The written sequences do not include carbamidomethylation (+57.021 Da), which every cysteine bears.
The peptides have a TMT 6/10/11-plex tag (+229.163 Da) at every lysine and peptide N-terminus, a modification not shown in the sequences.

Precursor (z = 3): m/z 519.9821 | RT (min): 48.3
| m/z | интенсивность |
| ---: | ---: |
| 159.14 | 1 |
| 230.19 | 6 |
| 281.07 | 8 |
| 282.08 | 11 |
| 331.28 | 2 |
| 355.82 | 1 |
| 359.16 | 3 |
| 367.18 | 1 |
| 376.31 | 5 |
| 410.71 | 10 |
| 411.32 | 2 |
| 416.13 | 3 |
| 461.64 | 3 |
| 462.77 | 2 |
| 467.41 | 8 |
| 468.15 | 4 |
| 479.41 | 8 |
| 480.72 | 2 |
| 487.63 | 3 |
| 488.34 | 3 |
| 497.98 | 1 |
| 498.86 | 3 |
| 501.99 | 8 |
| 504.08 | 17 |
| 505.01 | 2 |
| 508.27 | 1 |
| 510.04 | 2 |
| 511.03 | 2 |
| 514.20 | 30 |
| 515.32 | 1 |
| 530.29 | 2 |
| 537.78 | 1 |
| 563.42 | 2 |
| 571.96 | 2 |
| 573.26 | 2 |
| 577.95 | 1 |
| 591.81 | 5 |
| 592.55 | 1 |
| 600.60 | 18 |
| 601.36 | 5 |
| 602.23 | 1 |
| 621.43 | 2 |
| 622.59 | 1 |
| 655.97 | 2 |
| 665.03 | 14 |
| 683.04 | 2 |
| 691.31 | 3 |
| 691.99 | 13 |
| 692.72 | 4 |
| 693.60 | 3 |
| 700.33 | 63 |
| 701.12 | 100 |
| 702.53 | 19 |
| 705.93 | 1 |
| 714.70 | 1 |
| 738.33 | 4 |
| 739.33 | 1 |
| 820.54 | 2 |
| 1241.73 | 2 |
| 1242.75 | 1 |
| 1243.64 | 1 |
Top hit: EGNAHSKK
Probability: 99%
Formula: C59[13C]12H119N16[15N]3O19
Intensity explained: 19%
Bonds covered: 6 of 7
Protein match: Polymeric immunoglobulin receptor (Pigr, P15083)
Protein positions: 156-163
Taxon: Rattus norvegicus
Stretches of unproven order: S6-K7
Peak assignments: 359.16 (b1); 376.31 (y1); 410.71 (y3++); 416.13 (b2); 479.41 (y4++); 514.20 (p-H2O+++); 530.29 (b3); 600.60 (y7++); 738.33 (b5); 739.33 (b5 M+1)

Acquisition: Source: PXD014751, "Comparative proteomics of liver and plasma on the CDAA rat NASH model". The sample material stems from Rattus norvegicus. The sample: strain: Han Wistar (RjHan:WI); time: 12 weeks on diet; diet: CDAA and CSAA animals mixed in one TMT plex. Enzymatic digestion was performed using trypsin. The peptide ions were fragmented by CID; the mass spectrometer was Orbitrap Fusion Lumos. MS2 resolution: low (0.5 m/z tolerance).